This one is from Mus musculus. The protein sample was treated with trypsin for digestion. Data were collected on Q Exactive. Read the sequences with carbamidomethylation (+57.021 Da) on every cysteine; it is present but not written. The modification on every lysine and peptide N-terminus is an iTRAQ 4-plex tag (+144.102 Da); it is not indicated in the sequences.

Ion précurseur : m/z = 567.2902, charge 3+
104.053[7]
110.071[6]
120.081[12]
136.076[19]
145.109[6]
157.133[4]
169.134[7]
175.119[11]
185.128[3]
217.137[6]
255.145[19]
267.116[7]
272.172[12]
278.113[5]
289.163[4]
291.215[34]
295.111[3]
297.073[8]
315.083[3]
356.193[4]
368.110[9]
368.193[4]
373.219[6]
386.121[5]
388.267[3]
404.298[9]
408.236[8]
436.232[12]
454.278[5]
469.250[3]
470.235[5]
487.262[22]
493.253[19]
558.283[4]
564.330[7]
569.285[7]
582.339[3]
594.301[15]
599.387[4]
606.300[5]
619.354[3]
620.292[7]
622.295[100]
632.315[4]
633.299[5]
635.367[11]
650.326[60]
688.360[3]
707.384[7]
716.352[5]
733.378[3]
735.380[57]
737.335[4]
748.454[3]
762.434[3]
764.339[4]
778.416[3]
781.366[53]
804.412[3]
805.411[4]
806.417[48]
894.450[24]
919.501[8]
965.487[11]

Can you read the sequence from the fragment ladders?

Precursor record: m/z 567.2902 | charge 3+ | neutral mass 1698.849 Da.

y series, read from the C-terminus, beginning at water plus a proton (19.018):
y1 175.119: +156.101 = R
y2 272.172: +97.053 = P
y3 373.219: +101.047 = T
y4 487.262: +114.043 = N
y5 650.326: +163.064 = Y
y6 781.366: +131.040 = M
y7 894.450: +113.084 = L/I
y8 965.487: +71.037 = A
How far from the last y ion to MH+? 734.37 = an unassigned stretch

The b ladder begins at 1.007 (a proton) and is read from the N-terminus:
b2 289.163: +288.156 = a gap that may be G + S, after taking off the terminal +144.10 (this step gives no order)
b3 436.232: +147.069 = F
b4 493.253: +57.021 = G
b5 622.295: +129.042 = E
b6 735.380: +113.085 = L/I
b7 806.417: +71.037 = A
b8 919.501: +113.084 = L/I

Sequence with mass gaps: {288.156}FGELALMYNTPR. L stands for leucine or isoleucine, which have the same mass.

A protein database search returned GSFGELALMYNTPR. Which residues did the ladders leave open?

288.156: [+144.1021]-GS, 288.156 by calculation
Total: 1698.852 Da calculated, 1698.849 Da from the precursor.

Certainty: very high, 99%
Fragment matches: 104.053 Imm-M, 120.081 Imm-F, 136.076 Imm-Y, 145.109 whole tag, 157.133 int LA-CO, 175.119 y1, 185.128 int LA, 255.145 y2-NH3, 267.116 int MY-CO, 272.172 y2, 278.113 int YN, 289.163 b2, 295.111 int MY, 356.193 y3-NH3, 373.219 y3, 408.236 a3, 436.232 b3, 469.250 y4-H2O, 470.235 y4-NH3, 487.262 y4, 493.253 b4, 594.301 a5, 622.295 b5, 632.315 y5-H2O, 633.299 y5-NH3, 650.326 y5, 707.384 a6, 735.380 b6, 764.339 y6-NH3, 781.366 y6, 806.417 b7, 894.450 y7, 919.501 b8, 965.487 y8